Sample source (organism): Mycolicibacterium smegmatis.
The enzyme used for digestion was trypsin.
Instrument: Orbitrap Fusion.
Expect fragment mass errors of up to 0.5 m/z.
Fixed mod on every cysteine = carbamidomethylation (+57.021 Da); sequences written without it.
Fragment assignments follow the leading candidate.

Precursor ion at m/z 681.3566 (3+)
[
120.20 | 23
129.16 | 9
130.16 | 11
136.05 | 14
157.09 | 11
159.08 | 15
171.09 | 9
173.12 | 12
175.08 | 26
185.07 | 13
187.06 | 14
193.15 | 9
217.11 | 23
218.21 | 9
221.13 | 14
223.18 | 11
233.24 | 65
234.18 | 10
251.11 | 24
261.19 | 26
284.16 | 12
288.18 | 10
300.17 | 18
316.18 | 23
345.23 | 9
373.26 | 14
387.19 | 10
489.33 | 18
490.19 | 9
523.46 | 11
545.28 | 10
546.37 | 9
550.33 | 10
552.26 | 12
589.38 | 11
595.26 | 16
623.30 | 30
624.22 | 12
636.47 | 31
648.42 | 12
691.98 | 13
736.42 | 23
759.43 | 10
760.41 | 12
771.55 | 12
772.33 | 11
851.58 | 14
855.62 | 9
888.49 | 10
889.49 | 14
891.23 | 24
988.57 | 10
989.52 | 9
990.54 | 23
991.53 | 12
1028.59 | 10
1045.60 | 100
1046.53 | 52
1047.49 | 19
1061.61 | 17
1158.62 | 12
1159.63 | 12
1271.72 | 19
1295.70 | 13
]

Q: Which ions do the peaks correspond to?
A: imm Y at 136.05 | y1-H2O at 157.09 | y1 at 175.08 | b2 at 217.11 | a3 at 288.18 | b3 at 316.18 | b4 at 387.19 | y5 at 589.38 | y11(2+) at 636.47 | y13(2+) at 736.42 | y7 at 851.58 | y8 at 988.57 | y11 at 1271.72

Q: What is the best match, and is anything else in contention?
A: TDVAIAAEPDAHYVLISTR - 0.99

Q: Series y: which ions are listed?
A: y1, y5, y7, y8, y11 and y13.